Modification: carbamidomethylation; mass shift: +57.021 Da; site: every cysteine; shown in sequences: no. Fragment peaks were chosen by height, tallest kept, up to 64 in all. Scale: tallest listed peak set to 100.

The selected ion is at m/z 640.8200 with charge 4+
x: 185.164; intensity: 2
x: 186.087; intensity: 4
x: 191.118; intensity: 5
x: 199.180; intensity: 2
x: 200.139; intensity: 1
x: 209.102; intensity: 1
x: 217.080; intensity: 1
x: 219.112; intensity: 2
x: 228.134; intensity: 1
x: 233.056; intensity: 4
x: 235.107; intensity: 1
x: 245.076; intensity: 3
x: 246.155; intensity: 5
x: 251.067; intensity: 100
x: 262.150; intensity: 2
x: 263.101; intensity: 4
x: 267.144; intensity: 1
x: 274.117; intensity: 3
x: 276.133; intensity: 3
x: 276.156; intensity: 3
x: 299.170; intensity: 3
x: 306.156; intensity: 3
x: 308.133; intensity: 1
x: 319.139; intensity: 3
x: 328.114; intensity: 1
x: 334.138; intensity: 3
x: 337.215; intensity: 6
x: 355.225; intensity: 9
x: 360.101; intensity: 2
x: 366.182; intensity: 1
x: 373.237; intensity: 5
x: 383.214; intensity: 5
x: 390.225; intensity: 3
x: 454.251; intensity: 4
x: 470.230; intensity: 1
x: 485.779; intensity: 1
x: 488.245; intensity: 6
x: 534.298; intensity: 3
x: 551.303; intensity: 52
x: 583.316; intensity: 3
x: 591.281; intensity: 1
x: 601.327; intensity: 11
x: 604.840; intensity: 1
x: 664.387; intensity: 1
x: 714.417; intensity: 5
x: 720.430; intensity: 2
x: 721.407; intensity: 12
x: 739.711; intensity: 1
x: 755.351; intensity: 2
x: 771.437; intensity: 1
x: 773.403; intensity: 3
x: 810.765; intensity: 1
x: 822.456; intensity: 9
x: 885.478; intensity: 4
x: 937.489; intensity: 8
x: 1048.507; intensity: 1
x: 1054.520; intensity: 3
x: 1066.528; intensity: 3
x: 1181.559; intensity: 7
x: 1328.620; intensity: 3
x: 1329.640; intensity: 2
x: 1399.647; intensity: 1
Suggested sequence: SSKGQIIGNFQAFDEDTGLPAHAR isolated at M+1, 0.90
Modified residues: none; Molecular formula: C111H171N33O37; Monoisotopic mass: 2558.2514 Da; Share of listed intensity explained: 54%; Protein's organism: Homo sapiens; Order not shown by the fragments: S1-Q5, F10-Q11, A23-R24
Fragment matches: {"186.087": "int GQ", "191.118": "int AF-CO", "209.102": "int AH", "217.080": "int DT", "219.112": "int AF", "235.107": "int FD-CO", "245.076": "int DE", "246.155": "y2", "263.101": "int FD", "276.133": "int FQ", "276.156": "y5++", "299.170": "int GQI", "306.156": "int PAH", "319.139": "int GNF", "334.138": "int AFD", "360.101": "int DED", "366.182": "y3-NH3", "383.214": "y3", "454.251": "y4", "470.230": "b5-H2O", "488.245": "b5", "551.303": "y5", "583.316": "b6-H2O", "591.281": "y11++", "601.327": "b6", "664.387": "y6", "714.417": "b7", "721.407": "y7", "755.351": "y14-H2O++", "771.437": "b8", "822.456": "y8", "885.478": "b9", "937.489": "y9", "1048.507": "y10-H2O", "1066.528": "y10", "1181.559": "y11", "1328.620": "y12", "1399.647": "y13"}

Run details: Species: Homo sapiens. Sample details: material: colon mucosa biopsy (sigmoid); clinical group: ulcerative colitis (non-inflamed tissue); method: nanoLC C18, Q Exactive Plus, positive DDA, label-free. The protease here was trypsin. Frag. method: HCD.